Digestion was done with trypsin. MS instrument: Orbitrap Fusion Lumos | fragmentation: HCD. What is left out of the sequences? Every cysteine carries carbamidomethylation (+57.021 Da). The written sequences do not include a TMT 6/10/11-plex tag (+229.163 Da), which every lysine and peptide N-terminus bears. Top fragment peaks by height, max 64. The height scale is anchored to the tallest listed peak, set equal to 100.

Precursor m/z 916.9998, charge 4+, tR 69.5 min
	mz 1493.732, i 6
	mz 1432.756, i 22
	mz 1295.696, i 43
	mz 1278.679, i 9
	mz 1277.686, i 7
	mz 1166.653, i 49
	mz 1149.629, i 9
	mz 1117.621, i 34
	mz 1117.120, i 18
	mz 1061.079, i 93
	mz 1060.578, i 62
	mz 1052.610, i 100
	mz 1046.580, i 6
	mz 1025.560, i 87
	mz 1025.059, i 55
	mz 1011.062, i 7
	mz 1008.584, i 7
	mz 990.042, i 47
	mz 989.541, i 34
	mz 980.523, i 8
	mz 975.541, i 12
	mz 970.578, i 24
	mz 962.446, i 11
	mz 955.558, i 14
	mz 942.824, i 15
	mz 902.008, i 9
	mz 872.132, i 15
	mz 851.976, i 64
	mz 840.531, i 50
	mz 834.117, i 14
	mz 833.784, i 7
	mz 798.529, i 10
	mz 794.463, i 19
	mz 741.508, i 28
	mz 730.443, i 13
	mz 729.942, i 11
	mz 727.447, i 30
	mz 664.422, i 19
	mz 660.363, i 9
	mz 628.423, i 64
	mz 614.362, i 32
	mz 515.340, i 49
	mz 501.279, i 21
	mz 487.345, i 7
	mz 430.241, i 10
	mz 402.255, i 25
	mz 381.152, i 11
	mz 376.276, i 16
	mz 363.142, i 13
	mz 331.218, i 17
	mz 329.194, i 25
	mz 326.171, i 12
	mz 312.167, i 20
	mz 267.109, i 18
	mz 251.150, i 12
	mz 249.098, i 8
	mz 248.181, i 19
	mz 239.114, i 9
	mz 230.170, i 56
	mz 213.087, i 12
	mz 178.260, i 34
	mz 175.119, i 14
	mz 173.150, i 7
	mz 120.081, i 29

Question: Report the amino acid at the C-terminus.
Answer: Arginine, written R.

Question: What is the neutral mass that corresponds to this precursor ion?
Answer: 3663.970 Da, which is the difference m/z − 1.00728 multiplied by 4.

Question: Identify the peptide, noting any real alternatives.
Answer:
#1 TALILGGDKMEDQFAALHENPDIIIATPGR (firm)

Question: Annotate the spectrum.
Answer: 1052.610 is y10+, 1061.079 is b16++ 13C, 1025.560 is b15++ 13C, 628.423 is b4+, 851.976 is b12++, 1060.578 is b16++, 230.170 is cleaved tag, 1025.059 is b15++, 840.531 is y8+, 1166.653 is y11+, 515.340 is b3+, 990.042 is b14++ 13C, 1295.696 is y12+, 989.541 is b14++, 1117.621 is b17++ 13C, 614.362 is y6+, 727.447 is y7+, 120.081 is imm(F), 741.508 is b5+, 402.255 is b2+, 329.194 is y3+, 970.578 is b8+, 1432.756 is y13+, 501.279 is y5+, 312.167 is y3-NH3+, 664.422 is b9++, 794.463 is b11++, 1117.120 is b17++, 267.109 is internal HE, 331.218 is b1+, 175.119 is y1+, 834.117 is b19+++ 13C, 955.558 is y9+, 363.142 is internal HEN-H2O, 730.443 is b10++ 13C, 326.171 is internal PDI, 251.150 is internal LH, 213.087 is internal PD, 729.942 is b10++, 381.152 is internal HEN, 798.529 is b6+, 430.241 is y4+, 1149.629 is y11-NH3+, 239.114 is internal HE-CO, 1278.679 is y12-NH3+, 249.098 is internal HE-H2O, 1277.686 is y12-H2O+, 833.784 is b19+++, 487.345 is a3+

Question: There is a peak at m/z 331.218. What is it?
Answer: Ion b1+ is the peak at m/z 331.218: the first residue (T), charge 1+.

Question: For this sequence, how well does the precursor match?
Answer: Calc. m/z 916.9998, error 0.0 ppm.